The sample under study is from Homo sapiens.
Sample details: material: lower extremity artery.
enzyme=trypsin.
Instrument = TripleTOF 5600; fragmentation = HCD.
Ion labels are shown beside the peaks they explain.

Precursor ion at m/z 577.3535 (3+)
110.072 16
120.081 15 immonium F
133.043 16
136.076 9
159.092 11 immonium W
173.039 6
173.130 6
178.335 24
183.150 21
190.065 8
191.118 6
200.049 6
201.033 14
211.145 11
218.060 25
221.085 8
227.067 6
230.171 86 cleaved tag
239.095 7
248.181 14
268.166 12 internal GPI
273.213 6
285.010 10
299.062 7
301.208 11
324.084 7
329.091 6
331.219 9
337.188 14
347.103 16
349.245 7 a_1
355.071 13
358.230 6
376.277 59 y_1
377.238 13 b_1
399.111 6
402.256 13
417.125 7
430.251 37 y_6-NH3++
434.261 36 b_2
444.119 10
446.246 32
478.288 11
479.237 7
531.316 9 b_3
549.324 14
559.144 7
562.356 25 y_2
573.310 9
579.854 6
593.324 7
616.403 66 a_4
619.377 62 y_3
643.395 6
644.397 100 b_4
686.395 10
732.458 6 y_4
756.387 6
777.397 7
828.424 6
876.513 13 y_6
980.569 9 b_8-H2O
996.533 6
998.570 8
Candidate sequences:
* [+229.1629]-FGPIPLGSLGWK[+229.1629], probability 99%
Modified residues: a TMT 6/10/11-plex tag on the N-terminus and a TMT 6/10/11-plex tag on K12
Elemental formula: C79[13C]8H134N16[15N]2O18
Theoretical neutral mass: 1729.0333 Da
Bonds covered: 9 of 11
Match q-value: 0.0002
Species: Homo sapiens